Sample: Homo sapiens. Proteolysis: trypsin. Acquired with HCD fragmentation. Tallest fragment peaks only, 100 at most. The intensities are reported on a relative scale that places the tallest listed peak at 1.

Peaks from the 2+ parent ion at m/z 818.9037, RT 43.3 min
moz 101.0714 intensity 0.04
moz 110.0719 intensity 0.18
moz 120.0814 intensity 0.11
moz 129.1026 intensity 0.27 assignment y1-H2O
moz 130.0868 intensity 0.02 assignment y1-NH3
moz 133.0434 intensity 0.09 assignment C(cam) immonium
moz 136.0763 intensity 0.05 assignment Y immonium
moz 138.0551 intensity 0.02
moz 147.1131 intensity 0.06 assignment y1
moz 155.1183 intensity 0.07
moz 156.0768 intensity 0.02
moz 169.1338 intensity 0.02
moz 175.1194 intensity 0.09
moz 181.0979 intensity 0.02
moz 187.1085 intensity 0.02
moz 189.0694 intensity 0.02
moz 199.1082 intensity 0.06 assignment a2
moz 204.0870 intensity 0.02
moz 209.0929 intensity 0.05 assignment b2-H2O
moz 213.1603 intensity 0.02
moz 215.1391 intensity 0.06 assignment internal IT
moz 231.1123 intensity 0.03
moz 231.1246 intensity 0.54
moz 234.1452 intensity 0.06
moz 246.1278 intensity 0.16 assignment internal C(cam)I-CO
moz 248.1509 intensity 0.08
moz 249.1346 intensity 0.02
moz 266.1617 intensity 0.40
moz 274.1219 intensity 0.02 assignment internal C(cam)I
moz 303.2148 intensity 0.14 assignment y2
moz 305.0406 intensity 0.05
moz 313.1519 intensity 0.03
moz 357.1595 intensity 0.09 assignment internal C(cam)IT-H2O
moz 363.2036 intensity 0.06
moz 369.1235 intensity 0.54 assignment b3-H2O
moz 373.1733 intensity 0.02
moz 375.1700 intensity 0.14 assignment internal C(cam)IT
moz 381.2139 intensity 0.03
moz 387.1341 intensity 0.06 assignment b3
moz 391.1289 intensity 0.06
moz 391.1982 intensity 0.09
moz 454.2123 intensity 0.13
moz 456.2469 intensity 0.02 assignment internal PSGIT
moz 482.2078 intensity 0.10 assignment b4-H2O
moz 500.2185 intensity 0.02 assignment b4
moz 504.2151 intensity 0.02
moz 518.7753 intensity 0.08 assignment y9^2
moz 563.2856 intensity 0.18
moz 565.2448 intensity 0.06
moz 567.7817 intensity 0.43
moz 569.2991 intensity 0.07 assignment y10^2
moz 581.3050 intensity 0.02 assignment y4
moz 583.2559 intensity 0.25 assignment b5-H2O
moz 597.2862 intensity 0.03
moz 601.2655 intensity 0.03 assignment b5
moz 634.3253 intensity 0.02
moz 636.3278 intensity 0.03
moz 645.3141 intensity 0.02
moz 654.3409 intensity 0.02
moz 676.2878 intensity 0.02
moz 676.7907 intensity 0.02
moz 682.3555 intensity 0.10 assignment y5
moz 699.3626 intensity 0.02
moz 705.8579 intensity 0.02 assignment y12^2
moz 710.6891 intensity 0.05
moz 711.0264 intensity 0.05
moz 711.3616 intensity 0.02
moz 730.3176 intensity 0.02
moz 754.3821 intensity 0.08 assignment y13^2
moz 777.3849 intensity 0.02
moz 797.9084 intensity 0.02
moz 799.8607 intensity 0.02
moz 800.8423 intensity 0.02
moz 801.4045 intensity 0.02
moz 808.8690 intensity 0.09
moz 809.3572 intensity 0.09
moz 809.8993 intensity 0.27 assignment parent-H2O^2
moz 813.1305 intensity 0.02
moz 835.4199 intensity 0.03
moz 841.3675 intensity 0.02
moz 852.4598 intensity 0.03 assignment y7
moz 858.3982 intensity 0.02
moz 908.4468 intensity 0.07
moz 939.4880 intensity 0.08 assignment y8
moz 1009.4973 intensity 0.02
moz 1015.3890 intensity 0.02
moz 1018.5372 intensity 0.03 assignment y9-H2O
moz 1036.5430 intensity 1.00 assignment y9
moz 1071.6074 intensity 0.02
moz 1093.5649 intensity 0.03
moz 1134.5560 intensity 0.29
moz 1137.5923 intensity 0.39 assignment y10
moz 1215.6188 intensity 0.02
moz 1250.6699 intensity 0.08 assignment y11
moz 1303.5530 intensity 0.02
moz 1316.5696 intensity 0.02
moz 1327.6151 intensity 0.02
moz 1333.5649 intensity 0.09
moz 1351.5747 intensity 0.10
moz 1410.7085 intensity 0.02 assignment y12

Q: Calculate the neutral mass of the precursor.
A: Subtract 1.00728 from the m/z and multiply the result by 2: 1635.793 Da.

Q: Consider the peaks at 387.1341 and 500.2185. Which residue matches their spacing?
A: gap=113.0844; residue=leucine or isoleucine (L/I); residue mass=113.0841

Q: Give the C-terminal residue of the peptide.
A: K, that is, lysine.

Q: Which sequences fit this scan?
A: EPC(cam)ITPSGITYDRK (very high, 99%)
Probably mixed in: GMSDLPPYGSGSSVQR [z=2] - y1 175.1194, b2 189.0694, b4 391.1289, b5 504.2151, y8 777.3849, y11 1134.5560